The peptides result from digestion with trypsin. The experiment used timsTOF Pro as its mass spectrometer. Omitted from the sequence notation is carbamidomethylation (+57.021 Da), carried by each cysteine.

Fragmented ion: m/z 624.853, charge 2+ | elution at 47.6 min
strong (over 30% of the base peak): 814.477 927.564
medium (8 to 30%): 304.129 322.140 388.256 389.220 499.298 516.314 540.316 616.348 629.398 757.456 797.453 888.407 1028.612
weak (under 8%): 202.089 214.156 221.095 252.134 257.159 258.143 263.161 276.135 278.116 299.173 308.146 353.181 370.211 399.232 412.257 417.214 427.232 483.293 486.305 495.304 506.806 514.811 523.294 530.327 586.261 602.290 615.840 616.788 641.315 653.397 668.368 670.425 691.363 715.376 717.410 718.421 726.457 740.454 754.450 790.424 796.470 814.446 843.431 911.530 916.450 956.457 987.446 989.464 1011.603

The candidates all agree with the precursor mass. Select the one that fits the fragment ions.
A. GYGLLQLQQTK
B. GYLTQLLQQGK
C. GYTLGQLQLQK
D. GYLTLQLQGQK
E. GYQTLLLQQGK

Pick C, GYTLGQLQLQK.

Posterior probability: 99%
Ion assignments:
y7: 814.477
y8: 927.564
y5: 629.398
y9: 1028.612
b3: 322.140
y4: 516.314
b3-H2O: 304.129
y7-NH3: 797.453
y6: 757.456
y3: 388.256
b6-H2O: 602.290
int. LGQ: 299.173
int. GQLQ: 427.232
prec-H2O++: 615.840
b4-H2O: 417.214
y9++: 514.811
int. QLQ: 370.211
int. LGQL: 412.257
y2-H2O: 257.159
b7-H2O: 715.376
y2-NH3: 258.143
b2: 221.095
b8-H2O: 843.431
int. QLQL: 483.293
y7-NH3++: 399.232